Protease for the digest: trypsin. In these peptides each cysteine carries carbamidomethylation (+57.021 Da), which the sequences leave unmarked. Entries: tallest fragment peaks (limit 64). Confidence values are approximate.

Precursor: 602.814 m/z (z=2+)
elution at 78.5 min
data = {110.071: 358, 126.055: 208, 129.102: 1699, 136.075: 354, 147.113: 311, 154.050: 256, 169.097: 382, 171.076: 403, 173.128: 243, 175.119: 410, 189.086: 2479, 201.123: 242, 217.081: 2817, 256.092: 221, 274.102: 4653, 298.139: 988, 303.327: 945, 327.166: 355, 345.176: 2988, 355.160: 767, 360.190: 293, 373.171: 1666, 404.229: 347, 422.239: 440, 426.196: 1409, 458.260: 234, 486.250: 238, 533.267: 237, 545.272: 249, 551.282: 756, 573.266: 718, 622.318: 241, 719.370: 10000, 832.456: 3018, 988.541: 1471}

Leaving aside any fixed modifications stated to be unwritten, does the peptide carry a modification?
No.

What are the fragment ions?
y1 +K = 147.113, y3 +QF = 422.239, y4 +E = 551.282, y5 +A = 622.318, y6 +P = 719.370, y6++ = 360.190, y7 +I = 832.456, y9 +GV = 988.541, b2 +SE = 217.081, b3 +G = 274.102, b4 +V = 373.171, b5 +I = 486.250, y1-H2O = 129.102, y3-H2O = 404.229, y4-H2O = 533.267, b3-H2O = 256.092, b4-H2O = 355.160, a2 = 189.086, a4 = 345.176, a5 = 458.260, int(PA) = 169.097, int(PAE) = 298.139, int(PAEQ) = 426.196, int(PAEQF) = 573.266

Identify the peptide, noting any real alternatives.
SEGVIPAEQFK
Estimated confidence: confident, 99%

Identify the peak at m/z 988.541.
The ion y9 accounts for m/z 988.541: the last 9 residues (GVIPAEQFK), charge 1+.

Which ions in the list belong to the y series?
y1, y3, y4, y5, y6, y7 and y9.